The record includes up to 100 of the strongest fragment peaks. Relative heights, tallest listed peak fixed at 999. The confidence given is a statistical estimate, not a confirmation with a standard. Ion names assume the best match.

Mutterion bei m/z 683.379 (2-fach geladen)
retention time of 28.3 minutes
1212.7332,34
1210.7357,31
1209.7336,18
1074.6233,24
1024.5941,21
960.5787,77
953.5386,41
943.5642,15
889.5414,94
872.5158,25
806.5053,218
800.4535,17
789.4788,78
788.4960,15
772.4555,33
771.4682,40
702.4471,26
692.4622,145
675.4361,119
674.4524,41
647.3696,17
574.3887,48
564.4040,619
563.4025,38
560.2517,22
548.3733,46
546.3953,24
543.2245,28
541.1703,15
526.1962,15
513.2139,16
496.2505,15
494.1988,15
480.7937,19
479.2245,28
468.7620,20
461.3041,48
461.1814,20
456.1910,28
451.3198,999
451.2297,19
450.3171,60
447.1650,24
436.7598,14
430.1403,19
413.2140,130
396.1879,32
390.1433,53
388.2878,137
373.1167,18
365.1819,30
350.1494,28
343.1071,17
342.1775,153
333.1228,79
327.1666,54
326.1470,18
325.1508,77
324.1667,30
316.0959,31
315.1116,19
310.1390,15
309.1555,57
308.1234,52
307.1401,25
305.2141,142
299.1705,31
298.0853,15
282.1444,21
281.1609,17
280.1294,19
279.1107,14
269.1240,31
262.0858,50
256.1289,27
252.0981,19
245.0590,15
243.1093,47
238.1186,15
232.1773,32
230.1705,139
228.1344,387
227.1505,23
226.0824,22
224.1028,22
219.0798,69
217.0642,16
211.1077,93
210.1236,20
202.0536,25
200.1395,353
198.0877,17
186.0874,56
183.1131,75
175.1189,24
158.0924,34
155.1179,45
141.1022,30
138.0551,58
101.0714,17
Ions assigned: 101.0714 -> Q immonium, 158.0924 -> internal NA-CO, 186.0874 -> internal NA, 200.1395 -> a2, 210.1236 -> b2-H2O, 211.1077 -> b2-NH3, 219.0798 -> internal AM[+15.9949], 228.1344 -> b2, 243.1093 -> internal NQ, 262.0858 -> internal M[+15.9949]N, 299.1705 -> internal LNA, 305.2141 -> whole tag, 324.1667 -> b3-H2O, 325.1508 -> b3-NH3, 333.1228 -> internal NAM[+15.9949], 342.1775 -> b3, 390.1433 -> internal M[+15.9949]NQ, 396.1879 -> b4-NH3, 413.2140 -> b4, 447.1650 -> internal NAM[+15.9949]N, 451.3198 -> y1, 461.1814 -> internal AM[+15.9949]NQ, 468.7620 -> y5-NH3++, 496.2505 -> b5-CH4SO, 543.2245 -> b5-NH3, 546.3953 -> y2-H2O, 560.2517 -> b5, 564.4040 -> y2, 674.4524 -> y3-H2O, 675.4361 -> y3-NH3, 692.4622 -> y3, 788.4960 -> y4-H2O, 789.4788 -> y4-NH3, 806.5053 -> y4, 889.5414 -> y5-CH4SO, 953.5386 -> y5, 960.5787 -> y6-CH4SO, 1074.6233 -> y7-CH4SO
Putative peptide: NLNAM[+15.9949]NQLK[+304.2071], confident
Mods: oxidation on M5 and a TMTpro tag on K9 | Elemental formula: C51[13C]7H101N15[15N]2O18S | Monoisotopic mass: 1364.7407 Da | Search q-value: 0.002 | Order taken from the database: N1-L2

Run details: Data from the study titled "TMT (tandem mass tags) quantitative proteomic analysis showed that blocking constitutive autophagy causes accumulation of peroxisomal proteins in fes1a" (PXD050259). Source species: Arabidopsis thaliana. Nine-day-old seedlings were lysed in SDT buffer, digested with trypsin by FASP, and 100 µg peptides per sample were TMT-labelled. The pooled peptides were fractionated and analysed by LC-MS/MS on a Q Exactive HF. For digestion, trypsin was used. Spectra were recorded on Q Exactive HF using HCD fragmentation.